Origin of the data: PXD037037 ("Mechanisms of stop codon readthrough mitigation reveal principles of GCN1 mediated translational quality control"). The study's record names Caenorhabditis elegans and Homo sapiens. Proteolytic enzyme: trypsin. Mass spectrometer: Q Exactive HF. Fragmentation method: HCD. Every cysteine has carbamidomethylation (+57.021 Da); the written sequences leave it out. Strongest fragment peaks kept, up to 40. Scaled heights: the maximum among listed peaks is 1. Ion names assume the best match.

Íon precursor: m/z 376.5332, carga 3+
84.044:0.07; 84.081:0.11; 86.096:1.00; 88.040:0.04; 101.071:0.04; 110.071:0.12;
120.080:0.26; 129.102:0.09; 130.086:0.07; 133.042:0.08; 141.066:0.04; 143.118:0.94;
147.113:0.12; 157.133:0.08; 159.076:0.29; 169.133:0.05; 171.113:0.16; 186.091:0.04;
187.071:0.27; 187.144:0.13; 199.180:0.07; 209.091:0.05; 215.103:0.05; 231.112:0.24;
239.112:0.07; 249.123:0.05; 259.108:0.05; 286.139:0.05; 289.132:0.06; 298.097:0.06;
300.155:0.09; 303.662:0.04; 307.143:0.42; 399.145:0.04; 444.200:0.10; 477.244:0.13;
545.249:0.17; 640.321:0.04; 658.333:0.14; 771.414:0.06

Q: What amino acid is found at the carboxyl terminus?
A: Lysine, symbol K.

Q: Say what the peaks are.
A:
mz,ion
147.113,y1
307.143,y2
444.200,y3
545.249,y4
658.333,y5
771.414,y6
171.113,b2
286.139,b3
129.102,y1-H2O
130.086,y1-NH3
289.132,y2-H2O
640.321,y5-H2O
143.118,a2
159.076,DA-CO internal
187.071,DA internal
215.103,VD internal
239.112,TH internal
298.097,HC internal
300.155,DAL internal
399.145,THC internal
84.081,immonium K-NH3
86.096,immonium L/I
88.040,immonium D
110.071,immonium H
133.042,immonium C(cam)

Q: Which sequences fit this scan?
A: AVDALLTHCK [0.99]